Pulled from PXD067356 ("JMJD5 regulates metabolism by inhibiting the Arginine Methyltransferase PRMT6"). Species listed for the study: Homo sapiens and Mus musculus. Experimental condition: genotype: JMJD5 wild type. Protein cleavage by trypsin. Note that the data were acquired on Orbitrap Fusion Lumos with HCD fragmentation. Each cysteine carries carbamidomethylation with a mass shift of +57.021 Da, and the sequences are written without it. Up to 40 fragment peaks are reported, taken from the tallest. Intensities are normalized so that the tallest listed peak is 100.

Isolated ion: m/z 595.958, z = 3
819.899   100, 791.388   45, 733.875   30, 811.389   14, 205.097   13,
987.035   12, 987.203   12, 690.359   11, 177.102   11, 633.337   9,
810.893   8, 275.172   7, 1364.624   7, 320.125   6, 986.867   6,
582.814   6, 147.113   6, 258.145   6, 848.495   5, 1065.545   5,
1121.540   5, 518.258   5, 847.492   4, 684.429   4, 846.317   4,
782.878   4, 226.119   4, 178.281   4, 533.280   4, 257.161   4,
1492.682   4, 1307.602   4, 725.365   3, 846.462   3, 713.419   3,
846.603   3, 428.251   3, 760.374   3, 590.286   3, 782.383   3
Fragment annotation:
y1 147.11
a2 177.10
b2 205.10
y2-H2O 257.16
y2-NH3 258.15
y2 275.17
b3 320.13
y4 518.26
y8^2+ 533.28
y9^2+ 582.81
prec-NH3^3+ 590.29
y10^2+ 633.34
y11^2+ 690.36
y12-NH3^2+ 725.37
y12^2+ 733.88
y13-H2O^2+ 782.38
y13-NH3^2+ 782.88
y13^2+ 791.39
y14-H2O^2+ 810.89
y14-H2O^2+ 13C 811.39
y14^2+ 819.90
y8 1065.55
Possible peptides: {"FGDSNTVMRFLNEQK": 0.99}
Modifications: none
Elemental formula: C77H120N22O25S
Matched intensity: 77%
Cleavages seen: 10 of 14
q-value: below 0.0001
Precursor neutral mass: 1784.852 Da